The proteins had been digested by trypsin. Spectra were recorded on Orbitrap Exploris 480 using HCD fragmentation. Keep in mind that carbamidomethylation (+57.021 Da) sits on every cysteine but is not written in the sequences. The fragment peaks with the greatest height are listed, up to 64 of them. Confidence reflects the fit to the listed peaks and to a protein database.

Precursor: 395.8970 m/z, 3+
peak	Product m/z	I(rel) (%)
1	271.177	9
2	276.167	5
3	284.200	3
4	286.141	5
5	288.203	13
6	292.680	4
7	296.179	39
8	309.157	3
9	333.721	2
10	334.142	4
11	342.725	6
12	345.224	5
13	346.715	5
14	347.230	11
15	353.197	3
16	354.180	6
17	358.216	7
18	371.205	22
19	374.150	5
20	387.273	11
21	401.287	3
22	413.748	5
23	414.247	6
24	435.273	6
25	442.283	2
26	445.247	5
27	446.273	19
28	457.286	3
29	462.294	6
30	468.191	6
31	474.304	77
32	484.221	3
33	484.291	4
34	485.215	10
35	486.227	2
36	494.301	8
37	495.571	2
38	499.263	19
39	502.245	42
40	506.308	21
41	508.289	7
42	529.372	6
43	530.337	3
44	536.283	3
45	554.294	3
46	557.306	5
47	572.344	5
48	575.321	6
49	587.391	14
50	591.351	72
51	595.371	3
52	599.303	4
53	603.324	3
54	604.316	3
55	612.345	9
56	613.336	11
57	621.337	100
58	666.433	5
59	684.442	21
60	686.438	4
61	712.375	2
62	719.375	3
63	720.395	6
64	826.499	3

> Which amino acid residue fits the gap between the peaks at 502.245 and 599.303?
The gap equals 97.058 and corresponds to proline (P), which has a residue mass of 97.053.

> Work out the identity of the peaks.
- y2-NH3, 271.177
- y2, 288.203
- y6-H2O²⁺, 333.721
- y6²⁺, 342.725
- b3-H2O, 353.197
- b3-NH3, 354.180
- b3, 371.205
- int. NQM, 374.150
- y3, 387.273
- y4, 474.304
- b4-NH3, 485.215
- b4, 502.245
- y5, 587.391
- b5, 599.303
- y6-H2O, 666.433
- y6, 684.442

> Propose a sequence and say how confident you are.
KNQMPLSVLR [secure]

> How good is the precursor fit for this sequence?
Against the calculated m/z of 395.8973, the error is -0.7 ppm.

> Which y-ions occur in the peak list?
y2, y3, y4, y5 and y6.

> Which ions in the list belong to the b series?
b3, b4 and b5.